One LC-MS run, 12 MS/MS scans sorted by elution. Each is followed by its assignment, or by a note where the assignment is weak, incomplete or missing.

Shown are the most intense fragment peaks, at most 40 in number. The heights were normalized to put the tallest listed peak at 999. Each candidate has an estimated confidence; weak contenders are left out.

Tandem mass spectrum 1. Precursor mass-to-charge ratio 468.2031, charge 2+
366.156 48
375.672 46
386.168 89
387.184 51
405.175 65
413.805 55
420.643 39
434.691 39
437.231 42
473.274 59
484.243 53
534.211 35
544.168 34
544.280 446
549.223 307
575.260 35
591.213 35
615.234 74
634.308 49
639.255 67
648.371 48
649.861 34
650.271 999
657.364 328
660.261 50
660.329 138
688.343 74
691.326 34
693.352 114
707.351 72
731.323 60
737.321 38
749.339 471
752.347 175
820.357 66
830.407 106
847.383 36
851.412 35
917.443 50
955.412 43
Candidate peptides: none found

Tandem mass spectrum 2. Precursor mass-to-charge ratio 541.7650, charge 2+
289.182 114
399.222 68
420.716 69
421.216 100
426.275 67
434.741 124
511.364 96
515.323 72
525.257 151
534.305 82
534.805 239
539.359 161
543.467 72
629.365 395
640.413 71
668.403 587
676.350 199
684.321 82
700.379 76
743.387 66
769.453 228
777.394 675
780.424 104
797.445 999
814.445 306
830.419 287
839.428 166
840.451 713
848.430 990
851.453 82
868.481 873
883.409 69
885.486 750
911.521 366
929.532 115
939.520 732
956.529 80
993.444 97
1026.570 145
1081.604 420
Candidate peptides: no peptide assigned

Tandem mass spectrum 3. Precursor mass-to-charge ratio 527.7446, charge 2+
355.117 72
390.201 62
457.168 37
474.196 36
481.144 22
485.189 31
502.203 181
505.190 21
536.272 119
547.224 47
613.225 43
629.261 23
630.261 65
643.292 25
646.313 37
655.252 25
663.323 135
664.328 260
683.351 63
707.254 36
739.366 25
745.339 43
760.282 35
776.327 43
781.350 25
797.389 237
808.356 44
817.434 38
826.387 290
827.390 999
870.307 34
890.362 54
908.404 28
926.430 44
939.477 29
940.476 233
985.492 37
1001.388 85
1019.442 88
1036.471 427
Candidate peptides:
- QENFQFNK - 85%
Chemical formula: C47H67N13O15
Monoisotopic mass: 1053.4880 Da
Intensity explained: 18%
Bond coverage: 4 of 7
Protein's organism: Periconia digitata
Marked peaks: 502.203 = b4-NH3; 629.261 = b5-H2O; 630.261 = b5-NH3; 683.351 = y5; 776.327 = b6-H2O; 797.389 = y6; 890.362 = b7-H2O; 908.404 = b7; 926.430 = y7

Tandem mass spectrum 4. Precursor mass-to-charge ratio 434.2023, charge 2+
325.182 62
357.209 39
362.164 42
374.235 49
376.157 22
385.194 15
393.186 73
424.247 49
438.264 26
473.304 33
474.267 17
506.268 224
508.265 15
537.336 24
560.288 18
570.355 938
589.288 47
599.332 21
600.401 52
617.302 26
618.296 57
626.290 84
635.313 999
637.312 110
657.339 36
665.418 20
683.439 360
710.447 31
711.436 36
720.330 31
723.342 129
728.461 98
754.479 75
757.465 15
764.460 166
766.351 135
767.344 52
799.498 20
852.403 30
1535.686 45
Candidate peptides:
- TMEISMR - 85%
Chemical formula: C34H62N10O12S2
Monoisotopic mass: 866.3990 Da
Intensity explained: 35%
Bond coverage: 4 of 6
Protein's organism: Periconia digitata
Marked peaks: 393.186 = y3; 506.268 = y4; 617.302 = y5-H2O; 618.296 = y5-NH3; 635.313 = y5; 766.351 = y6

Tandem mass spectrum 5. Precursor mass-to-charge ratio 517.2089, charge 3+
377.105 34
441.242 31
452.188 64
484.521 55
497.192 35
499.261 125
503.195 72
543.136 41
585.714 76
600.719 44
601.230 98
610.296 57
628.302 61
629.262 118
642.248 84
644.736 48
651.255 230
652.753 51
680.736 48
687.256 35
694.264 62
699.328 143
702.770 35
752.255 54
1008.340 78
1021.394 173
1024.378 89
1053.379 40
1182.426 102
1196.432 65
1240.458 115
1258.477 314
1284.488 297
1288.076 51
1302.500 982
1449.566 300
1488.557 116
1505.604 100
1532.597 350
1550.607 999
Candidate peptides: no peptide assigned

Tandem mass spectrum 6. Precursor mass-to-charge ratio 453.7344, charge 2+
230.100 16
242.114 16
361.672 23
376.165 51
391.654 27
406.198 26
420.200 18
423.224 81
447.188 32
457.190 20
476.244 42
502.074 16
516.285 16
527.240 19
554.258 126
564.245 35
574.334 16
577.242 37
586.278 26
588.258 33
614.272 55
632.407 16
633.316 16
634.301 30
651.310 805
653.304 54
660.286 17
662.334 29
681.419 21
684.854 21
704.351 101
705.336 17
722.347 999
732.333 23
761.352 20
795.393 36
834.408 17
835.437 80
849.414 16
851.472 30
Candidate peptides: unidentified

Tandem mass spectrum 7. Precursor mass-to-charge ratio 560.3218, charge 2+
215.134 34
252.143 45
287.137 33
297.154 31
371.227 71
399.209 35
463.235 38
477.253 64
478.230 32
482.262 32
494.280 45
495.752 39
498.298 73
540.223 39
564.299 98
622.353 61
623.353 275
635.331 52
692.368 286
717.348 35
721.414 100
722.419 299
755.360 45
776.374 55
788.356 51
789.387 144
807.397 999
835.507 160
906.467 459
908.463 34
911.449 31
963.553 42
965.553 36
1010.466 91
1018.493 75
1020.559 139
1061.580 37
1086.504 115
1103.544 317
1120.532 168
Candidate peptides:
- VGEIVVYNVK - 75%
Marked peaks: 498.298 = b5; 622.353 = y5; 721.414 = y6; 963.553 = y8; 1020.559 = y9

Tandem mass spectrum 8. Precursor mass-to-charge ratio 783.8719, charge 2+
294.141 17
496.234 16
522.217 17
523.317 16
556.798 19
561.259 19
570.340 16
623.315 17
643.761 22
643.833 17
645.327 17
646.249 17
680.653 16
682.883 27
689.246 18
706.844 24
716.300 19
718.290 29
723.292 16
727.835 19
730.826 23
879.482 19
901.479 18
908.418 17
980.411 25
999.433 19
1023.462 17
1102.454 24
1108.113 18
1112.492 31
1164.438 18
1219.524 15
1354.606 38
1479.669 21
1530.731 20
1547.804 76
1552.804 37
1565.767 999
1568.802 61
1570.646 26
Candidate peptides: none found

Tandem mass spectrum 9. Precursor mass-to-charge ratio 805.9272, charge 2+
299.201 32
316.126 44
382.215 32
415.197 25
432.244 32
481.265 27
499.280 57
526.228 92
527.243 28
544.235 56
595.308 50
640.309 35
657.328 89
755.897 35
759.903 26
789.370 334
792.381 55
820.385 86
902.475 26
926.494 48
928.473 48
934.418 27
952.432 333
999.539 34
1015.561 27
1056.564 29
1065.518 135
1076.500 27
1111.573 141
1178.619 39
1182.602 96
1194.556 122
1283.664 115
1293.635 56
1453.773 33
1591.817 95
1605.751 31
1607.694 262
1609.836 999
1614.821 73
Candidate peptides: no confident match
Seems to contain ions of: EWVELYGEDEALR, 2+, precursor 804.87. Ions: 415.197 = b3; 657.328 = b5; 789.370 = y7; 820.385 = b6; 952.432 = y8; 1065.518 = y9; 1194.556 = y10; 1293.635 = y11

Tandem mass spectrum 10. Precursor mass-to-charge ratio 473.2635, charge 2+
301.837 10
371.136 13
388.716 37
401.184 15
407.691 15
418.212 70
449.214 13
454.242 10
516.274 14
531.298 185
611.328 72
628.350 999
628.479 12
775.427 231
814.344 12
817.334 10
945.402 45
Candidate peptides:
- GLFPLWGR - 90%
Chemical formula: C47H68N12O9
Monoisotopic mass: 944.5232 Da
Intensity explained: 89%
Bond coverage: 4 of 7
Protein's organism: Periconia digitata
Marked peaks: 418.212 = y3; 454.242 = int. PLWG; 531.298 = y4; 611.328 = y5-NH3; 628.350 = y5; 775.427 = y6

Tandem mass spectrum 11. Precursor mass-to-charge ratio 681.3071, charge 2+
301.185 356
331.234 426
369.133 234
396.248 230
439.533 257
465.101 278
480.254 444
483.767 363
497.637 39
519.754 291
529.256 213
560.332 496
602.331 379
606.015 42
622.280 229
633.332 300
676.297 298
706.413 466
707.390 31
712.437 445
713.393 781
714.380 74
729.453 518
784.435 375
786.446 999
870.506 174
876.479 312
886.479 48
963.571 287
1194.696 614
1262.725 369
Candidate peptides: not identified

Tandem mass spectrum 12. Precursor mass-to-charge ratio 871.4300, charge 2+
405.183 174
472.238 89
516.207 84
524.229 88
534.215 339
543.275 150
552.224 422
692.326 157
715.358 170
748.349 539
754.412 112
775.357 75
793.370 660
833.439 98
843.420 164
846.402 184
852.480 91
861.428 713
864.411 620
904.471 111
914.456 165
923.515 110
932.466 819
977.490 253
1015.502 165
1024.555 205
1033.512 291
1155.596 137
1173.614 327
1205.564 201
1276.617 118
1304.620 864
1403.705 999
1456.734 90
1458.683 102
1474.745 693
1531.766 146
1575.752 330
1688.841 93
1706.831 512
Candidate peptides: none found

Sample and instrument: In terms of species, the sample is from Periconia digitata. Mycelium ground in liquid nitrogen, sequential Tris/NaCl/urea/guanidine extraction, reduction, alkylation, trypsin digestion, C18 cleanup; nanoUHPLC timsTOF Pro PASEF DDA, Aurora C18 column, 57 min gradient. The sample: strain: Y3 (CNCM I-4278); material: mycelium. Proteins were digested with trypsin. Instrument of acquisition: timsTOF Pro.